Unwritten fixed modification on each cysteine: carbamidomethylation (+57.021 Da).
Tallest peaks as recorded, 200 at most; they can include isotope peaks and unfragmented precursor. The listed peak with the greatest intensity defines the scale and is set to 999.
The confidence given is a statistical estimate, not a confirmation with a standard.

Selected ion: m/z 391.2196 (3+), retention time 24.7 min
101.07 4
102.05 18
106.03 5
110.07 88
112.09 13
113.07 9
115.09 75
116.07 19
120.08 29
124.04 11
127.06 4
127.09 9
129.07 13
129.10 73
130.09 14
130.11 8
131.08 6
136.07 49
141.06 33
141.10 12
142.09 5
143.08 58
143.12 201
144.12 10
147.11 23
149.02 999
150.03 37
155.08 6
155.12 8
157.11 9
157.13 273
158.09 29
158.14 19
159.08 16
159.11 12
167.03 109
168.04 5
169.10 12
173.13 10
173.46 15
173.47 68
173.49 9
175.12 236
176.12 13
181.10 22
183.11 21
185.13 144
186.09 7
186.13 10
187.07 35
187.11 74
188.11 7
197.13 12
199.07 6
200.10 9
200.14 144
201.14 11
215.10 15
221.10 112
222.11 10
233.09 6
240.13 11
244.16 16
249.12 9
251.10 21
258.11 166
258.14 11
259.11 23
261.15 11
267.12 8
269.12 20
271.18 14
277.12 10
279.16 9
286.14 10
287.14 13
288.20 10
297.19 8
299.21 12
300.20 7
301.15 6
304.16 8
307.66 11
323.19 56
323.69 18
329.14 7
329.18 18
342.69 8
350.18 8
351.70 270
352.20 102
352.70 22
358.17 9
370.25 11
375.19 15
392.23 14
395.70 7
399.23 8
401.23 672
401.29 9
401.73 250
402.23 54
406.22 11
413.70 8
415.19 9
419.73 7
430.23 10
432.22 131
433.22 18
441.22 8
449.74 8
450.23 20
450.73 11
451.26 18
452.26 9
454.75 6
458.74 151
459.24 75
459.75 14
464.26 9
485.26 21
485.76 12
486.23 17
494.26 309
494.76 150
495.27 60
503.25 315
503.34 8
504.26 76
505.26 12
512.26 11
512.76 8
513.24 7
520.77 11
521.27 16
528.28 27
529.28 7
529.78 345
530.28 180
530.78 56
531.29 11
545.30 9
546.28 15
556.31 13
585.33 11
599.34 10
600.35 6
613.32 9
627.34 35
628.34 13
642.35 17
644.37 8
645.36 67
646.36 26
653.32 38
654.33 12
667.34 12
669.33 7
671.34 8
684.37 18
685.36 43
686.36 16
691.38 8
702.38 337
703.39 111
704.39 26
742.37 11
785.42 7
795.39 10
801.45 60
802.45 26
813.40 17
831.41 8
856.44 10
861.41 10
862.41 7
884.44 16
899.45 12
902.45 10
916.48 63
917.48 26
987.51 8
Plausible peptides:
1. LAADIGKGAAER, 98%
Mods: none
Explained intensity: 49%
Bond coverage: 8 of 11
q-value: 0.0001
Protein match: ADP/ATP translocase (ROHU_021421, A0A498L8K0)
Position in protein: 141-152
Assignments:
ion	m/z
int. GA-CO	101.07
E immonium	102.05
R-NH3 immonium	112.09
int. AA-CO	115.09
int. GA	129.07
int. AA	143.08
a2	157.13
y1-NH3	158.09
a2 M+1	158.14
int. AD-CO	159.08
y1	175.12
y1 M+1	176.12
b2	185.13
b2 M+1	186.13
int. AD	187.07
int. GAA	200.10
int. AAD	258.11
int. AAD M+1	259.11
int. DIG	286.14
y2-NH3	287.14
int. IGK	299.21
y2	304.16
y6-NH3²⁺	307.66
int. GAAE	329.14
y3-NH3	358.17
y3	375.19
y8²⁺	401.23
y8²⁺ M+1	401.73
y8²⁺ M+2	402.23
y9-H2O²⁺	449.74
y9-NH3²⁺	450.23
y9-NH3²⁺ M+1	450.73
y9²⁺	458.74
y9²⁺ M+1	459.24
y9²⁺ M+2	459.75
y10-H2O²⁺	485.26
y10-H2O²⁺ M+1	485.76
y5-NH3	486.23
y10²⁺	494.26
y10²⁺ M+1	494.76
y10²⁺ M+2	495.27
y5	503.25
y5 M+1	504.26
y5 M+2	505.26
y11-H2O²⁺	520.77
y11²⁺	529.78
y11²⁺ M+1	530.28
y11²⁺ M+2	530.78
y11²⁺ M+3	531.29
y7-NH3	671.34
y8	801.45
y8 M+1	802.45
y9-NH3	899.45
y9	916.48
y9 M+1	917.48
y10	987.51

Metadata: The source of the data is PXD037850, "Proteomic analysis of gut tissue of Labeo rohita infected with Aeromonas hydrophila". Organism(s): Labeo rohita. Conditions of this sample: material: intestine tissue; treatment: vehicle (PBS injection); time: 48 hours post infection. Proteolysis: trypsin. Fragmentation: HCD; instrument: Orbitrap Fusion.